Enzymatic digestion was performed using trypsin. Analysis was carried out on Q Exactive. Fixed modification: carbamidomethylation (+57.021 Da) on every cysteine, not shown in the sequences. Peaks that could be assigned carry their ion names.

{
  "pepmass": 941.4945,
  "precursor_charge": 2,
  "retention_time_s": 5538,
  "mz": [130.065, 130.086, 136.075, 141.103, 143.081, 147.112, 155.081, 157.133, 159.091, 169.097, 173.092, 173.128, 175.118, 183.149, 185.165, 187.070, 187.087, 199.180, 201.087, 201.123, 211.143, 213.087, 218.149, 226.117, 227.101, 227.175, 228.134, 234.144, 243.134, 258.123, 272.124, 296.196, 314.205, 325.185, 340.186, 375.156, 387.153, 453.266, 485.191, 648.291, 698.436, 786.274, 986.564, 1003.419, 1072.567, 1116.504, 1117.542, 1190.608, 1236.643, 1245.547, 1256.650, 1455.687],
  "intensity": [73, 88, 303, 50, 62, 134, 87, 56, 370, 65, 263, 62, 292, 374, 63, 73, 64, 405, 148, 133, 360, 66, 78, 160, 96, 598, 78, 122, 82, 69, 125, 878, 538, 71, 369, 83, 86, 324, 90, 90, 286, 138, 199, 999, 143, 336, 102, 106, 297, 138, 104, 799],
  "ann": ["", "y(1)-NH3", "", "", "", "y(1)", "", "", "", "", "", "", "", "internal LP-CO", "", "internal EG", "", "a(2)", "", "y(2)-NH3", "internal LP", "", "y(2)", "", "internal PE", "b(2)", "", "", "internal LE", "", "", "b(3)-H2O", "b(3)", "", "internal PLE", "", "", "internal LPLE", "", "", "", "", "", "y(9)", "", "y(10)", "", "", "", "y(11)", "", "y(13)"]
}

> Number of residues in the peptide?
Residue count: 17.

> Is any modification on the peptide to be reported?
No, none to report.

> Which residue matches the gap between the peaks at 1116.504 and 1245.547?
The peaks are 129.043 apart, matching glutamate (E) with residue mass 129.043.

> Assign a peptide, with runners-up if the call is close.
LLSLPLELPEEEEGDAK 90%

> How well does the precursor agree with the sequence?
Error +6.7 ppm vs. calculated m/z 941.4882.

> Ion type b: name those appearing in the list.
b2 and b3.

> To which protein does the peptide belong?
Uncharacterized protein (PANT1444_LOCUS11001, A0A7S0HQF5), residues 109 to 125.

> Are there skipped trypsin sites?
None were missed.